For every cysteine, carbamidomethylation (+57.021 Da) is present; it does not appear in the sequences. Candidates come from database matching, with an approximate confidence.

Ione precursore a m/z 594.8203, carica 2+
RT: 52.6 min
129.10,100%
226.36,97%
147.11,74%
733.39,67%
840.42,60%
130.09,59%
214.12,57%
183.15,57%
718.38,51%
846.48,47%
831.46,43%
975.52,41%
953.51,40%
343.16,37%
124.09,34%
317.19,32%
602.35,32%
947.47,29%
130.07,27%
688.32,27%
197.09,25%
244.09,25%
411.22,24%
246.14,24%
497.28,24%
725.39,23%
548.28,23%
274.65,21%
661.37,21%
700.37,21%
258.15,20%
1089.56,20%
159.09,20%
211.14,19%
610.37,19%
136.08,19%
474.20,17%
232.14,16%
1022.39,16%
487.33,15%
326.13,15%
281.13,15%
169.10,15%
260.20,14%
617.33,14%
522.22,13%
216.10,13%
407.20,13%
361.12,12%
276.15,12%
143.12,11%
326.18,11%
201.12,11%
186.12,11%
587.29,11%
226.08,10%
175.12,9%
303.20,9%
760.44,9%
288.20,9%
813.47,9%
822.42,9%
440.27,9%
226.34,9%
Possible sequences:
* VNELMDNIIK - 0.99
Mods: none; Elemental formula: C51H89N13O17S; Monoisotopic mass: 1187.6220 Da; Error: +3.4 ppm; Intensity explained: 37%; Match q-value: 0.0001; From protein: SUN domain-containing ossification factor (SUCO, Q9UBS9); Observed mass: 1187.626 Da; Order not fixed by the main ion series: N7-I8
Interpreted peaks: y1 +K (147.11) | y2 +I (260.20) | y4 +NI (487.33) | y5 +D (602.35) | y6 +M (733.39) | y7 +L (846.48) | y8 +E (975.52) | y9 +N (1089.56) | b2 +VN (214.12) | b3 +E (343.16) | b5 +LM (587.29) | y1-H2O (129.10) | y1-NH3 (130.09) | b2-NH3 (197.09) | a2 (186.12) | int(MDN) (361.12)
Probably co-isolated: KPIDYTILDDIGHGVK (3+), giving y3 (303.20) | y5 (497.28) | y6 (610.37) | b5 (617.33) | b6 (718.38) | y7 (725.39) | b7 (831.46) | y8 (840.42) | y9 (953.51)

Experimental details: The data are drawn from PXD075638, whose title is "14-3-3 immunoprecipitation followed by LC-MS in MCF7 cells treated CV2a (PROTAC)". The sample derives from Homo sapiens. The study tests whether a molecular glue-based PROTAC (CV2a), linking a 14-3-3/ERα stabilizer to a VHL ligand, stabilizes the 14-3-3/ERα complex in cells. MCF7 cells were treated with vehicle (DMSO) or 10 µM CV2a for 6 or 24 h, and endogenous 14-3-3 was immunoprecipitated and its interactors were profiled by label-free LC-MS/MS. Sample conditions: strain: MCF7; material: cells; extract: pan-14-3-3 immunoprecipitation. Digestion was done with trypsin. Instrument and fragmentation method: Orbitrap Exploris 480, HCD.